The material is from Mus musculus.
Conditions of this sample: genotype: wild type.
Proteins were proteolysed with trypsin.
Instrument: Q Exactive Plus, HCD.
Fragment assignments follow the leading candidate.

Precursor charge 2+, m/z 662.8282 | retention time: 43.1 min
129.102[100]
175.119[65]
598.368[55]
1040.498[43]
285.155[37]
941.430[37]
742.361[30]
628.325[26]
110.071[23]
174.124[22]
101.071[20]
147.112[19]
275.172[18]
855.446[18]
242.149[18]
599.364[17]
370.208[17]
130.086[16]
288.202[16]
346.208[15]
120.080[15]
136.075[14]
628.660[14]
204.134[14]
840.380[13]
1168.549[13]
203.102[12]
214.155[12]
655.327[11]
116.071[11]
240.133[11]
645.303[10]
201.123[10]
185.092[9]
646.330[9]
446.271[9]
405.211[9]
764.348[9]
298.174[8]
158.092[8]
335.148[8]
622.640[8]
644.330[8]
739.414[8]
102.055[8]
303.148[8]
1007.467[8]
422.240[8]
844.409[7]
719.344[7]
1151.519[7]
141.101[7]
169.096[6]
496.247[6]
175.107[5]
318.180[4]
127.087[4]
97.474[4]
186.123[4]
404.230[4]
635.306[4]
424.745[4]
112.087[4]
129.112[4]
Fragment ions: 129.102 [a1], 175.119 [y1], 1040.498 [y9], 285.155 [b2], 941.430 [y8], 101.071 [Imm-Q], 136.075 [Imm-Y], 840.380 [y7], 1168.549 [y10], 158.092 [y1-17], 102.055 [Imm-E], 1151.519 [y10-17], 496.247 [y4], 112.087 [Imm-R-17], 129.112 [Imm-R]
First choice: [Carbamidomethyl]-VQVTSQEYSAR
Conf.: fairly high
Runners-up: nothing close
Chemical formula: C55H89N17O21
Calculated monoisotopic mass: 1323.6419 Da
Precursor mass error: -0.0 ppm
Bond coverage: 6 of 10
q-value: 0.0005
From protein: Contactin-1 (Cntn1, P12960)
Protein positions: 859-869
Observed mass: 1323.642 Da